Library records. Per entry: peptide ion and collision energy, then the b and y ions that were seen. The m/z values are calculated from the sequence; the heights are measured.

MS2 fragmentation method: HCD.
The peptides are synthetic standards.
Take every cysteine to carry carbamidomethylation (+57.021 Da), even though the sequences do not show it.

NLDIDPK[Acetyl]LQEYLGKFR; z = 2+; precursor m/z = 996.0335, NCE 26
710.901  1000 = y11++
1420.795  550 = y11
228.134  250 = b2
343.161  220 = b3
882.470  200 = y14++
1535.822  200 = y12
824.956  190 = y13++
768.414  170 = y12++
571.272  160 = b5
1040.552  140 = y8
1153.636  110 = y9
507.304  80 = y4
322.187  70 = y2
456.245  70 = b4
912.494  70 = y7
783.451  60 = y6
620.388  40 = y5
939.012  40 = y15++
951.515  40 = b8
1763.933  40 = y14
838.430  30 = b7
1323.742  30 = y10
175.119  20 = y1
1648.906  20 = y13
1208.616  10 = b10

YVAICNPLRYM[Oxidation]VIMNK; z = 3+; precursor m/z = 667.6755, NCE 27
869.944  1000 = y14++
870.935  531 = b14++
263.139  312 = b2
777.883  281 = y12++
834.425  219 = y13++
334.176  156 = b3
147.113  94 = y1
261.156  94 = y2
392.196  94 = y3
919.478  94 = y15++
640.846  62 = y10++
697.868  62 = y11++
505.280  31 = y4

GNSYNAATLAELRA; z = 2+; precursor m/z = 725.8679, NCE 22
773.452  1000 = y7
844.489  960 = y8
559.320  720 = y5
1029.569  720 = y10
915.526  540 = y9
672.404  480 = y6
488.283  430 = y4
681.344  310 = b13++
359.240  280 = y3
246.156  250 = y2
259.104  250 = b3
607.247  230 = b6
678.284  160 = b7
1192.632  140 = y11
172.072  130 = b2
640.336  130 = y12++
536.210  120 = b5
892.416  120 = b9
422.167  110 = b4
596.820  100 = y11++
779.332  90 = b8
963.453  80 = b10
1279.664  70 = y12
1092.496  60 = b11
1205.580  40 = b12
515.288  20 = y10++

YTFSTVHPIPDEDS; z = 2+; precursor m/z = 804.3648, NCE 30
562.199  1000 = y5
1046.531  450 = b9
265.118  360 = b2
1343.611  340 = y12
1196.543  290 = y11
836.394  250 = b7
221.077  220 = y2
772.336  210 = y7
909.395  120 = y8
1109.511  120 = y10
933.446  110 = b8
106.050  100 = y1
1258.610  70 = b11
1387.653  70 = b12
1444.659  60 = y13
350.119  50 = y3
1008.463  50 = y9
465.146  30 = y4
672.309  30 = y12++
499.219  20 = b4

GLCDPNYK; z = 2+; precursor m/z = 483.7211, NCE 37
521.272  1000 = y4
310.176  310 = y2
796.329  160 = y6
171.113  150 = b2
424.219  150 = y3
147.113  90 = y1
636.299  80 = y5
261.140  40 = y4++
331.143  20 = b3

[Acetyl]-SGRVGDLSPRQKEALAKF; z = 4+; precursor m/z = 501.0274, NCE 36
614.289  1000 = b6
727.373  220 = b7
294.181  180 = y2
594.348  170 = y10++
662.360  150 = b12++
166.086  140 = y1
365.218  100 = y3
637.864  80 = y11++
343.172  70 = b3
549.340  70 = y5
478.302  50 = y4
484.923  50 = b13+++
499.262  50 = b5
534.283  40 = b10++
624.687  40 = y17+++
814.405  40 = b8
854.460  40 = b16++
396.568  30 = y10+++
442.241  30 = b4
612.674  30 = b17+++
726.881  30 = b13++
762.400  30 = b14++
818.942  30 = b15++
407.706  20 = b8++
463.273  20 = y12+++
508.602  20 = b14+++
678.382  20 = y6
694.406  20 = y12++
183.113  10 = y3++
239.655  10 = y4++
399.211  10 = b11+++
425.579  10 = y11+++

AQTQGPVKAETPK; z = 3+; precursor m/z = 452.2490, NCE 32
578.322  1000 = y11++
244.166  990 = y2
463.769  750 = y9++
926.531  640 = y9
200.103  560 = b2
545.293  490 = y5
673.388  380 = y6
147.113  270 = y1
345.213  270 = y3
869.509  240 = y8
435.258  210 = y8++
337.198  170 = y6++
527.798  160 = y10++
474.256  100 = y4
772.456  70 = y7
642.351  50 = y12++
301.151  40 = b3
429.209  20 = b4
486.231  20 = b5

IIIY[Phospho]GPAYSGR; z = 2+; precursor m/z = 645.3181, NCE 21
532.234  1000 = y9++
1063.461  380 = y9
227.175  310 = b2
950.377  280 = y8
707.347  230 = y7
588.776  140 = y10++
583.289  130 = b4
650.326  110 = y6
340.259  90 = b3
319.172  60 = y3
640.311  60 = b5
482.236  30 = y4
971.464  30 = b8
808.400  20 = b7
232.140  10 = y2

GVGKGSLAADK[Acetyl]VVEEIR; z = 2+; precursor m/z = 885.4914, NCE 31
1171.632  1000 = y10
1428.769  1000 = y13
1100.595  710 = y9
807.446  540 = y15++
914.531  490 = y7
1029.557  390 = y8
1371.748  330 = y12
1284.716  300 = y11
175.119  220 = y1
778.936  220 = y14++
288.203  200 = y2
744.425  200 = y6
645.357  190 = y5
599.351  130 = b7
399.235  110 = b5
486.267  80 = b6
417.246  70 = y3
546.288  70 = y4
670.388  60 = b8
157.097  50 = b2
798.436  50 = b16++
856.452  50 = b10

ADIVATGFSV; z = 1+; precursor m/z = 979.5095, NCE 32
300.155  1000 = b3
399.224  560 = b4
205.118  240 = y2
470.261  230 = b5
510.256  150 = y5
571.309  120 = b6
628.330  100 = b7
352.187  90 = y3
775.398  70 = b8
581.293  60 = y6
187.071  50 = b2

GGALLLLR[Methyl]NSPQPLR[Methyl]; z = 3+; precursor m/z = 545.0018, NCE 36
667.917  1000 = y11++
611.375  820 = y10++
554.833  330 = y9++
186.087  260 = b3
624.383  250 = y5
724.459  240 = y12++
399.271  210 = y3
189.135  190 = y1
299.171  170 = b4
825.458  140 = y7
498.291  100 = y8++
711.415  90 = y6
412.255  70 = b5
527.330  40 = y4
759.978  40 = y13++
115.050  30 = b2
312.695  30 = y5++
1009.615  30 = b10
302.219  20 = y2
525.340  20 = b6

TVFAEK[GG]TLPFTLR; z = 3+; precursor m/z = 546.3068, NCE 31
633.372  1000 = y5
317.190  300 = y5++
201.123  260 = b2
847.504  170 = y7
536.319  130 = y4
718.898  130 = y11++
746.456  120 = y6
389.251  80 = y3
175.119  50 = y1
545.324  50 = y8++
609.846  40 = y9++
645.364  40 = y10++
891.457  40 = b7
348.192  30 = b3
1089.641  30 = y8
288.203  20 = y2
373.732  20 = y6++
548.271  20 = b5
790.409  20 = b6
1218.684  20 = y9
419.229  10 = b4
1004.541  10 = b8